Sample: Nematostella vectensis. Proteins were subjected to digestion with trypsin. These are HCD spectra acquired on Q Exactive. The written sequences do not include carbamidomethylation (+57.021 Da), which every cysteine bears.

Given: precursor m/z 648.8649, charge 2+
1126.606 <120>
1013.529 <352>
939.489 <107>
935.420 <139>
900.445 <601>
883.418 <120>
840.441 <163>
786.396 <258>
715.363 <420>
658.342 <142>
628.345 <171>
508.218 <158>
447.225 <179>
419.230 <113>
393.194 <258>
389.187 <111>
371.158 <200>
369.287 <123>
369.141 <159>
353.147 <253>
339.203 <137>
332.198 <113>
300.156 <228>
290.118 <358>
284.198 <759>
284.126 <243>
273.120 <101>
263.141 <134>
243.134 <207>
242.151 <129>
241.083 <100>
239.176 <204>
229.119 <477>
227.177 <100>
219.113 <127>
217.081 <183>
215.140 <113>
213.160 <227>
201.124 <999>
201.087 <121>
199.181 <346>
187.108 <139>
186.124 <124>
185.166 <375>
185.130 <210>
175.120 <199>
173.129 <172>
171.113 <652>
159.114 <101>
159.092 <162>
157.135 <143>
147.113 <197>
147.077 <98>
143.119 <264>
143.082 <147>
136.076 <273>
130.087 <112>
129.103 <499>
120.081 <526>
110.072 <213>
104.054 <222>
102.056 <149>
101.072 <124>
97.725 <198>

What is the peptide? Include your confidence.
VALINAGPDEGKL - near certain

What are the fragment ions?
284.198: b3
171.113: b2
900.445: y9
715.363: y7
1013.529: y10
143.119: a2
786.396: y8
102.056: immonium E
658.342: y6
883.418: y9-NH3
1126.606: y11